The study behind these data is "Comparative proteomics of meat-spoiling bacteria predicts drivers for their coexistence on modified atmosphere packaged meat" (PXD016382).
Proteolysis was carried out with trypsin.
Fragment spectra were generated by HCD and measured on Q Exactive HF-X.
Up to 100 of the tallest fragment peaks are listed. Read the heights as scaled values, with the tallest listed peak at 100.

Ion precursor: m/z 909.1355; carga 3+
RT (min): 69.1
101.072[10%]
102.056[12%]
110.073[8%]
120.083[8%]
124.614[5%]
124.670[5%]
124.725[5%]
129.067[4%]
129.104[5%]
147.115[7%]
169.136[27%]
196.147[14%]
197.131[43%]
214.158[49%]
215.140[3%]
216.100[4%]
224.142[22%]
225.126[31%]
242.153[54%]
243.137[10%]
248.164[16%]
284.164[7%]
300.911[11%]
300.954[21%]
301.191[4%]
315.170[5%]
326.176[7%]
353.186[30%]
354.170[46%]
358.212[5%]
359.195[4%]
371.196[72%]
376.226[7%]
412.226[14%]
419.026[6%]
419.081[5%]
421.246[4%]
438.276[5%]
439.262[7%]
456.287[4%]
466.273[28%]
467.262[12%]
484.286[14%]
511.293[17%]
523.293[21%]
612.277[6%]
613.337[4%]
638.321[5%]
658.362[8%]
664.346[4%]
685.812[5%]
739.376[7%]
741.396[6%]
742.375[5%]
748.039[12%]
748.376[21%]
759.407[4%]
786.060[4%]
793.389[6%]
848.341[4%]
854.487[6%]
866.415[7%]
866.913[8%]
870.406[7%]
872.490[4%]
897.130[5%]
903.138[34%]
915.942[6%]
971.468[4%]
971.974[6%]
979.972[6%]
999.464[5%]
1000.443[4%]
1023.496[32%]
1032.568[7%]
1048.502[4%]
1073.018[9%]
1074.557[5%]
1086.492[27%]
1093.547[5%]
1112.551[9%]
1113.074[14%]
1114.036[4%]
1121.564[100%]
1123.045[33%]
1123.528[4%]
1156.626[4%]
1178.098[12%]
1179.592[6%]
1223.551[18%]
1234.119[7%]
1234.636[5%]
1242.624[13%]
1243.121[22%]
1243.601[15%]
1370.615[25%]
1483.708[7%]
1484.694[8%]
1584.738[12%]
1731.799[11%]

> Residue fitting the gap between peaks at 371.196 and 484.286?
gap=113.090; residue=leucine or isoleucine (L/I); residue mass=113.084

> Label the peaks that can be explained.
y1 +K = 147.12; y2 +T = 248.16; y3 +Q = 376.23; y4 +F = 523.29; y5 +D = 638.32; y6 +T = 739.38; y7 +M = 870.41; y8 +E = 999.46; y9 +S = 1086.49; y10 +H = 1223.55; y10²⁺ = 612.28; y11 +F = 1370.62; y11²⁺ = 685.81; y12 +I = 1483.71; y13 +T = 1584.74; y14 +F = 1731.80; y14²⁺ = 866.42; y15²⁺ +V = 915.94; y16²⁺ +Q = 979.97; y17²⁺ +S = 1023.50; y18²⁺ +V = 1073.02; y19²⁺ +P = 1121.56; y20²⁺ +L = 1178.10; y21²⁺ +E = 1242.62; b2 +QL = 242.15; b3 +E = 371.20; b4 +L = 484.29; y1-H2O = 129.10; y3-H2O = 358.21; y3-NH3 = 359.20; y16-NH3²⁺ = 971.47; y19-H2O²⁺ = 1112.55; y21-NH3²⁺ = 1234.12; b2-H2O = 224.14; b2-NH3 = 225.13; b3-H2O = 353.19; b3-NH3 = 354.17; b4-H2O = 466.27; b4-NH3 = 467.26; b19-NH3²⁺ = 1093.55; a1 = 101.07; a2 = 214.16; a4 = 456.29; precursor-H2O³⁺ = 903.14; PV-CO internal = 169.14; PV internal = 197.13; TI internal = 215.14; SQ internal = 216.10; LE internal = 243.14; PVS internal = 284.16; VSQ internal = 315.17; PVSQ internal = 412.23; ELPV internal = 439.26; PVSQV internal = 511.29; PVSQVF internal = 658.36; immonium E = 102.06; immonium H = 110.07; immonium F = 120.08; y14²⁺ isotope = 866.91; y16-NH3²⁺ isotope = 971.97; y21²⁺ isotope = 1243.12

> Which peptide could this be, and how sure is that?
QLELPVSQVFTIFHSEMTDFQTK
Probability: 99%

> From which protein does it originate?
Nitrate ABC transporter ATPase (KII88_02730, A0AB35FXN2, Leuconostoc gelidum), residues 238 to 260 (shared; other genes: 1).

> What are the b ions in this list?
b2, b3 and b4.

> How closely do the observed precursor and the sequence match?
m/z (calc) = 909.1229; error = +13.8 ppm.

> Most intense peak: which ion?
The peak at m/z 1121.564 belongs to y19²⁺, i.e. the last 19 residues (PVSQVFTIFHSEMTDFQTK), charge 2+.